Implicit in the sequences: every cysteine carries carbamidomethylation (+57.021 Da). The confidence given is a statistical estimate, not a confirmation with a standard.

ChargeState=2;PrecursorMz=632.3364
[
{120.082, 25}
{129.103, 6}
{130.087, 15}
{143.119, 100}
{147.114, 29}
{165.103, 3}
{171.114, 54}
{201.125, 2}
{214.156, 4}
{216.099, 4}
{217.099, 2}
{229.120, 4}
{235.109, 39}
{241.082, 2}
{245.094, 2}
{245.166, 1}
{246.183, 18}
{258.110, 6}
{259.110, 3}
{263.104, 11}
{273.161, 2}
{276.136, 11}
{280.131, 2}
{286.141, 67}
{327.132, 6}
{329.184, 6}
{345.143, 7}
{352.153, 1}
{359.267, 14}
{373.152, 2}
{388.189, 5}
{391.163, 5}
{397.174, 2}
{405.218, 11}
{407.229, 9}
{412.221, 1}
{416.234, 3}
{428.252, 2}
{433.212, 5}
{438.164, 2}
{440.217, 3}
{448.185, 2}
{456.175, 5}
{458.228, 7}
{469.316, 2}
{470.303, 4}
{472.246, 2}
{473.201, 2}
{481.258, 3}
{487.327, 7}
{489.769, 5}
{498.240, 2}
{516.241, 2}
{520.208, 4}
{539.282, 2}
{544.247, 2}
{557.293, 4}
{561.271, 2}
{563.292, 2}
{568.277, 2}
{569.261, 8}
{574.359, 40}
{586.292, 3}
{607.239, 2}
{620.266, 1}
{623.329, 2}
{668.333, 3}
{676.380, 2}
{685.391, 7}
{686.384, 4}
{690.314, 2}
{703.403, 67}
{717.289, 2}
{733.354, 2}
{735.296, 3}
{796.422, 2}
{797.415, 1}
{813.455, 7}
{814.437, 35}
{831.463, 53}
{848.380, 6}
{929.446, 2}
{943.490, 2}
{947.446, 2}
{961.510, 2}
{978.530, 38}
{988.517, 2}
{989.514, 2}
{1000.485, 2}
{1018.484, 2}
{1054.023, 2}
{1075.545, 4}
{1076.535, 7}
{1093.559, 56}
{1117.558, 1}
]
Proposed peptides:
  GLDFQESQLVK (prob. 99%)
Chemical formula: C56H90N14O19
Monoisotopic mass: 1262.6507 Da
Mass error: +6.0 ppm
Neutral mass: 1262.658 Da
Residues the ladder does not order: G1-L2
Peak identities:
147.114: y1+
246.183: y2+
359.267: y3+
487.327: y4+
574.359: y5+
703.403: y6+
831.463: y7+
416.234: y7++
978.530: y8+
489.769: y8++
1093.559: y9+
171.114: b2+
286.141: b3+
433.212: b4+
561.271: b5+
690.314: b6+
1018.484: b9+
1117.558: b10+
129.103: y1-H2O+
130.087: y1-NH3+
469.316: y4-H2O+
470.303: y4-NH3+
685.391: y6-H2O+
813.455: y7-H2O+
814.437: y7-NH3+
407.229: y7-H2O++
961.510: y8-NH3+
481.258: y8-NH3++
1075.545: y9-H2O+
1076.535: y9-NH3+
544.247: b5-NH3+
1000.485: b9-H2O+
143.119: a2+
405.218: a4+
623.329: precursor-H2O++
201.125: int(LD-CO)
216.099: int(SQ)
229.120: int(LD)
235.109: int(DF-CO)
258.110: int(QE)
263.104: int(DF)
276.136: int(FQ)
327.132: int(QES-H2O)
329.184: int(SQL)
345.143: int(QES)
391.163: int(DFQ)
428.252: int(SQLV)
458.228: int(ESQL)
473.201: int(QESQ)
520.208: int(DFQE)
120.082: Imm-F

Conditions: In terms of species, the sample is from Homo sapiens. Fragmentation used: HCD.